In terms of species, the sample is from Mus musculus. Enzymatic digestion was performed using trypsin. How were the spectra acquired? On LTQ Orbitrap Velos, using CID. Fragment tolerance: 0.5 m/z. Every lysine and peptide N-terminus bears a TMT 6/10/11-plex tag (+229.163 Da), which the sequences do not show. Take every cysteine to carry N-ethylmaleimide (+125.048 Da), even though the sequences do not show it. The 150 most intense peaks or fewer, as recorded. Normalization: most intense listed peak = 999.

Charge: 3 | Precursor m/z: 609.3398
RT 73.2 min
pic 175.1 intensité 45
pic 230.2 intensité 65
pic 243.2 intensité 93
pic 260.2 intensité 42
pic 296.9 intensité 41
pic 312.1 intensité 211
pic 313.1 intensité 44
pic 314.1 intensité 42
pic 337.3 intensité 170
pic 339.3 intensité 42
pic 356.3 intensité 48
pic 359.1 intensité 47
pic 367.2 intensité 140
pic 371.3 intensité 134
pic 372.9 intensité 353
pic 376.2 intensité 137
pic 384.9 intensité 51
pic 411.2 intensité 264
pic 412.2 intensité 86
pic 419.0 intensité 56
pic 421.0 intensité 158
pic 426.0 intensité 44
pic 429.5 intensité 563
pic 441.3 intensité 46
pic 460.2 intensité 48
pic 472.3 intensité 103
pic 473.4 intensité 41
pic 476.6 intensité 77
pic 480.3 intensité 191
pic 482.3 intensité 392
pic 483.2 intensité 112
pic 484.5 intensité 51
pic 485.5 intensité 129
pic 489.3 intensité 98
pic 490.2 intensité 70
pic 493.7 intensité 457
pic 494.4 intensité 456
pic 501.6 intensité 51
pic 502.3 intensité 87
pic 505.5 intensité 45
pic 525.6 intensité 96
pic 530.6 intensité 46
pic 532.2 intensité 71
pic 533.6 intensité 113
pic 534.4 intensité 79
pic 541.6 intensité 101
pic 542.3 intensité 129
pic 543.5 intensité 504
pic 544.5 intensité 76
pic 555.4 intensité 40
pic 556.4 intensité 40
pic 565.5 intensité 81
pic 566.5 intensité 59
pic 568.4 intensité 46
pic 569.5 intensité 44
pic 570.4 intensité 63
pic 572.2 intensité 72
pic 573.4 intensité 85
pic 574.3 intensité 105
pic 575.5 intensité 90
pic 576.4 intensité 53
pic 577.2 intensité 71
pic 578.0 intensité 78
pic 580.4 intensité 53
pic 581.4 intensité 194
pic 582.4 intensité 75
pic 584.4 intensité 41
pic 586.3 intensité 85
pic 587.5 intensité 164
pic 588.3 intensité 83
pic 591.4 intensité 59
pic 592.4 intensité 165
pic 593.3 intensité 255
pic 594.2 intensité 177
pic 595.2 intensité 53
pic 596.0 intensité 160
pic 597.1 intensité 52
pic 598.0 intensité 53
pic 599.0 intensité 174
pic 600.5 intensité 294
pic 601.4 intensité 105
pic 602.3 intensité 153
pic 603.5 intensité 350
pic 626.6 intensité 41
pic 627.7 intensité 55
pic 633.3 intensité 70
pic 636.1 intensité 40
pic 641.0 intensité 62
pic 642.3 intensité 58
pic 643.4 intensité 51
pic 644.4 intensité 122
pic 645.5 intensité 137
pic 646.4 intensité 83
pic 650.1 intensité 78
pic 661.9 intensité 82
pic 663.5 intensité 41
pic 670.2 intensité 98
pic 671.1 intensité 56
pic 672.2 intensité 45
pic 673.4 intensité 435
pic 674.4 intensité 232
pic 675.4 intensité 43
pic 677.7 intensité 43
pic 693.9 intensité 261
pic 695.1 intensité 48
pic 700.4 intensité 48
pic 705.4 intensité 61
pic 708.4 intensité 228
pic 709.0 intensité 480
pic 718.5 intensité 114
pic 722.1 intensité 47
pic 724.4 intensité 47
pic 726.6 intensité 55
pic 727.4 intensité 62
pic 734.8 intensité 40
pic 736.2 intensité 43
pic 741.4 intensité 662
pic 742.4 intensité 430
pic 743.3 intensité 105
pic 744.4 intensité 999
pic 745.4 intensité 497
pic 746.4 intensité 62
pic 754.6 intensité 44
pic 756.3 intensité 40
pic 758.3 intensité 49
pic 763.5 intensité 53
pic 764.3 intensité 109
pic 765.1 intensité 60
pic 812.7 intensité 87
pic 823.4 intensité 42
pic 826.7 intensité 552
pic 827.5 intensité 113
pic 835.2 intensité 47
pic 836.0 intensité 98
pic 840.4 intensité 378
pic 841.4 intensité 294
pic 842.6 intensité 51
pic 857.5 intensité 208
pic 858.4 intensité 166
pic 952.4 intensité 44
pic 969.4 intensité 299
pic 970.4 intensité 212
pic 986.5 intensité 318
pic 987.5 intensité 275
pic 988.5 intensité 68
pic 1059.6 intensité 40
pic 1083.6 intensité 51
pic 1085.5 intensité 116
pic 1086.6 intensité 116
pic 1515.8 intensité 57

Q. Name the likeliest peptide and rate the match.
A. AMGLAALEVMQAVHR
Probability: 99%
Alternative assignments: -

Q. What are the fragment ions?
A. 175.1 [y_1+] | 312.1 [y_2+] | 371.3 [y_6++] | 372.9 [b_6++] | 411.2 [y_3+] | 412.2 [y_3+ isotope] | 421.0 [y_7++] | 429.5 [b_7++] | 482.3 [y_4+] | 483.2 [y_4+ isotope] | 485.5 [y_8++] | 489.3 [b_3+] | 493.7 [b_8++] | 543.5 [b_9++] | 574.3 [a_4+] | 592.4 [y_5-H2O+] | 593.3 [y_5-NH3+] | 602.3 [b_4+] | 603.5 [p-H2O+++] | 673.4 [b_5+] | 674.4 [b_5+ isotope] | 708.4 [b_12++] | 741.4 [y_6+] | 744.4 [b_6+] | 745.4 [b_6+ isotope] | 763.5 [y_14++] | 826.7 [b_14++] | 840.4 [y_7+] | 857.5 [b_7+] | 969.4 [y_8+] | 970.4 [y_8+ isotope] | 986.5 [b_8+] | 1085.5 [b_9+]

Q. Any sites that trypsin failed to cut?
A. None were missed.